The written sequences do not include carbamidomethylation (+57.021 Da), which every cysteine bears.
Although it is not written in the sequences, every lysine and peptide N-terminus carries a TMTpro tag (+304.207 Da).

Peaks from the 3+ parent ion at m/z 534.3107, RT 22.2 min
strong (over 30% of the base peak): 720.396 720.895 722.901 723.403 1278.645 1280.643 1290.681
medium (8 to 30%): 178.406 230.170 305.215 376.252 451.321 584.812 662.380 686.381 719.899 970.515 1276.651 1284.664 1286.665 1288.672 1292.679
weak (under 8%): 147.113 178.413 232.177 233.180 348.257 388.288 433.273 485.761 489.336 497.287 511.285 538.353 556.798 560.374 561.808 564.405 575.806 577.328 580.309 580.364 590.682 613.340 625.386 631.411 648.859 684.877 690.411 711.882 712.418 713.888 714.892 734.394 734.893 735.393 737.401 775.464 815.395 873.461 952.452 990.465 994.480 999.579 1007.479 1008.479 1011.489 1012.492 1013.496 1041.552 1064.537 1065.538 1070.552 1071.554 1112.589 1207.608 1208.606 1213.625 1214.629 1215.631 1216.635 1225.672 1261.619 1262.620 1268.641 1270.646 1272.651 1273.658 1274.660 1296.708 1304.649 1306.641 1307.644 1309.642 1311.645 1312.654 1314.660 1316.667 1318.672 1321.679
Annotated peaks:
- y(1), 451.321
- y(6), 970.515
- intact tag, 305.215
- b(1), 376.252
- b(3), 560.374
- y(8), 1112.589
- b(4), 631.411
- b(2), 489.336
- y(7), 1041.552
- y(6)^2, 485.761
- y(9), 1225.672
- y(2), 580.364
- y(9)^2, 613.340
- a(1), 348.257
- y(8)^2, 556.798
- y(5), 873.461
Potential peptides:
1. ALAAPAAEEK with a sodium ion in place of a proton (+21.982 Da) (unlocalised), probability 40%

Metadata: The sample was obtained from Homo sapiens. Experimental condition: strain: HCT116; material: cell lysate; extract: soluble fraction after 48-58 °C heat gradient; multiplexed treatments: water control, O-acetyl-ADP-ribose, ADP-ribose, nicotinamide, NAD, AMP (1 mM each). enzyme=trypsin. Fragmentation by HCD; spectra measured on Orbitrap Fusion Lumos.